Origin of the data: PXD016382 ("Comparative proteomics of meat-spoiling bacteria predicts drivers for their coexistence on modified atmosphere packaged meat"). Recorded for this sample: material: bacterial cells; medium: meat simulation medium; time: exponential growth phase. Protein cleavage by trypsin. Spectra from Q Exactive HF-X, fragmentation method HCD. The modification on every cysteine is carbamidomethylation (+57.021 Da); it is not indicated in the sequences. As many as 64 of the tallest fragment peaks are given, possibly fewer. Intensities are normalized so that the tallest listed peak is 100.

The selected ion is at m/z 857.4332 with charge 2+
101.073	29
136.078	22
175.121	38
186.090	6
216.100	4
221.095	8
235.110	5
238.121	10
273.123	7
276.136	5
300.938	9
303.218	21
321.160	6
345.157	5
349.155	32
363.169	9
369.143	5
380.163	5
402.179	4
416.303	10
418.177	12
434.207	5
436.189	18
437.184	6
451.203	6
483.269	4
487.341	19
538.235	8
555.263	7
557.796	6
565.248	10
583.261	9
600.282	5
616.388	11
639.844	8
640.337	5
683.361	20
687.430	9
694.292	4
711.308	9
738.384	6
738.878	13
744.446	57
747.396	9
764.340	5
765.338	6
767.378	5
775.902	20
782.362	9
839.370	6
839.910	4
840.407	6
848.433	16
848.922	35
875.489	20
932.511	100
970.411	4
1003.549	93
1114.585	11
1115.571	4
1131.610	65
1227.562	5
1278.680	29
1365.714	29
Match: YGQSFQAGMGAEAIKR - 99%
PTMs: none | Formula: C74H116N22O23S | Monoisotopic mass: 1712.8304 Da | Precursor error: +12.5 ppm | Matched intensity: 88% | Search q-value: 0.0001 | Protein's organism: Brochothrix thermosphacta | Neutral mass: 1712.852 Da | Order not shown by the fragments: none
Annotation:
175.121 → y1
303.218 → y2
416.303 → y3
487.341 → y4
616.388 → y5
687.430 → y6
744.446 → y7
875.489 → y8
932.511 → y9
1003.549 → y10
1131.610 → y11
1278.680 → y12
639.844 → y12^2
1365.714 → y13
683.361 → y13^2
747.396 → y14^2
775.902 → y15^2
221.095 → b2
349.155 → b3
436.189 → b4
583.261 → b5
782.362 → b7
1114.585 → y11-17
557.796 → y11-17^2
738.384 → y14-18^2
738.878 → y14-17^2
418.177 → b4-18
565.248 → b5-18
694.292 → b6-17
764.340 → b7-18
765.338 → b7-17
321.160 → a3
555.263 → a5
848.433 → p-18^2
848.922 → p-17^2
186.090 → int GQ
216.100 → int QS
235.110 → int SF
273.123 → int GQS
276.136 → int FQ
363.169 → int QSF
434.207 → int SFQA
101.073 → Imm-Q
136.078 → Imm-Y